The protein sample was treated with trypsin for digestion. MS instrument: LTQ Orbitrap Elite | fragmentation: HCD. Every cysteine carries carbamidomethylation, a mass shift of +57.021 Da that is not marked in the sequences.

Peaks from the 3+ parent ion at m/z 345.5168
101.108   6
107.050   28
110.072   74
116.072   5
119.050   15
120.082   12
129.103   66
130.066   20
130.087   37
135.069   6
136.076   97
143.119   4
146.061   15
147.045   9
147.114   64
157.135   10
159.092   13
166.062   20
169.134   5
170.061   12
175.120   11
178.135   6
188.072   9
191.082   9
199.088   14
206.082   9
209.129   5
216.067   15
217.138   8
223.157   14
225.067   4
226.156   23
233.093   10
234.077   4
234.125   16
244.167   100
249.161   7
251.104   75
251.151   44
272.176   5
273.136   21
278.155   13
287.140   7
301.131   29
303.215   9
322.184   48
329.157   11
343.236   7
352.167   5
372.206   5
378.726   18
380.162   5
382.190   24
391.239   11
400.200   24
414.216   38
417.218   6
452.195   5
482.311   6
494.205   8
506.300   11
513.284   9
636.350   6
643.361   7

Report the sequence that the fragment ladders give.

Precursor at m/z 345.5168 and 3+, hence neutral mass 1033.529 Da.

Reading from the C-terminal end, the y series starts at water plus a proton (19.018):
y1 147.114: +128.096 = K
y2 244.167: +97.053 = P
y3 343.236: +99.069 = V
y4 506.300: +163.064 = Y
y5 643.361: +137.061 = H
MH+ exceeds the last y ion by 391.17, corresponding to a stretch of undetermined residues

The steps fix <391.17>HYVPK, where a mass stands for residues that they leave open.

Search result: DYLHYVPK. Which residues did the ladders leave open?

391.17 Da is DYL, whose residues add up to 391.174.
Total: 1033.523 Da calculated, 1033.529 Da from the precursor.

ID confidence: 0.99
Explained peaks: 147.114 y1 +K, 244.167 y2 +P, 343.236 y3 +V, 506.300 y4 +Y, 643.361 y5 +H, 322.184 y5++, 378.726 y6++ +L, 129.103 y1-H2O, 130.087 y1-NH3, 226.156 y2-H2O, 251.104 a2, 223.157 int LH-CO, 251.151 int LH, 273.136 int HY-CO, 301.131 int HY, 400.200 int HYV, 414.216 int YLH, 513.284 int LHYV, 101.108 imm(K), 110.072 imm(H), 136.076 imm(Y)